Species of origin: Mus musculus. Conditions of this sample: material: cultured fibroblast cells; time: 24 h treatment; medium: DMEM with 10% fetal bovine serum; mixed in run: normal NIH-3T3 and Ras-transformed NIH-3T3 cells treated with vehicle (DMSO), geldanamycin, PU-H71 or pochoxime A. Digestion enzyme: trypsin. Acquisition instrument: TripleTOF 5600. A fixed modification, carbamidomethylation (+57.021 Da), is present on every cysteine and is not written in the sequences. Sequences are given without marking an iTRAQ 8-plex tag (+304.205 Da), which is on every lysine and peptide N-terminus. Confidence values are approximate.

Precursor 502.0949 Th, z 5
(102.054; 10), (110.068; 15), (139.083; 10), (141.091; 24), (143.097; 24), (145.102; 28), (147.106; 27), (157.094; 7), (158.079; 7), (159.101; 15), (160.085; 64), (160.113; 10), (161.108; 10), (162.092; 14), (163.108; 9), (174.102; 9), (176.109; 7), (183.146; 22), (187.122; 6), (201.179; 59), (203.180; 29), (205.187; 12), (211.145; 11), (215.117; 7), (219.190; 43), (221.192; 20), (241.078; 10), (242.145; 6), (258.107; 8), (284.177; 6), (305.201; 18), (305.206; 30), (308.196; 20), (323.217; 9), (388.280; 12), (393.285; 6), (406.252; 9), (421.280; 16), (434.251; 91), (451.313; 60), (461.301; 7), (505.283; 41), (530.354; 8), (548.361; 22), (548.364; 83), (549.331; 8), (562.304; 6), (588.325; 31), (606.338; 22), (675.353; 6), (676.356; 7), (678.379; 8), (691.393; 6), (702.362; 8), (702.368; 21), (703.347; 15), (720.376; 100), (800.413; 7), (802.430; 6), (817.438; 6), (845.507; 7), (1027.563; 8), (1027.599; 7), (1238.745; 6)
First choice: EATNPPIIQEEKPK (prob. 99%)
Monoisotopic mass: 2505.4571 Da | Bonds covered: 9 of 13 | Protein match: Protein disulfide-isomerase A3 (Pdia3, P27773) | Species: Mus musculus | Measured neutral mass: 2505.438 Da | Residues whose order the peaks leave open: P6-I7, I8-Q9, E10-K12
Peak assignments:
(102.054; 10) (E immonium), (110.068; 15) (?), (139.083; 10) (?), (141.091; 24) (?), (143.097; 24) (?), (145.102; 28) (?), (147.106; 27) (?), (157.094; 7) (?), (158.079; 7) (?), (159.101; 15) (?), (160.085; 64) (?), (160.113; 10) (?), (161.108; 10) (?), (162.092; 14) (?), (163.108; 9) (?), (174.102; 9) (?), (176.109; 7) (?), (183.146; 22) (?), (187.122; 6) (?), (201.179; 59) (?), (203.180; 29) (?), (205.187; 12) (?), (211.145; 11) (?), (215.117; 7) (?), (219.190; 43) (?), (221.192; 20) (?), (241.078; 10) (?), (242.145; 6) (?), (258.107; 8) (?), (284.177; 6) (?), (305.201; 18) (?), (305.206; 30) (?), (308.196; 20) (PPI internal), (323.217; 9) (?), (388.280; 12) (?), (393.285; 6) (?), (406.252; 9) (a1), (421.280; 16) (PPII internal), (434.251; 91) (b1), (451.313; 60) (y1), (461.301; 7) (?), (505.283; 41) (b2), (530.354; 8) (y2-H2O), (548.361; 22) (?), (548.364; 83) (y2), (549.331; 8) (PPIIQ internal), (562.304; 6) (?), (588.325; 31) (b3-H2O), (606.338; 22) (b3), (675.353; 6) (?), (676.356; 7) (?), (678.379; 8) (PPIIQE internal), (691.393; 6) (?), (702.362; 8) (?), (702.368; 21) (b4-H2O), (703.347; 15) (b4-NH3), (720.376; 100) (b4), (800.413; 7) (b5-NH3), (802.430; 6) (?), (817.438; 6) (b5), (845.507; 7) (y9^2), (1027.563; 8) (b7), (1027.599; 7) (?), (1238.745; 6) (y5)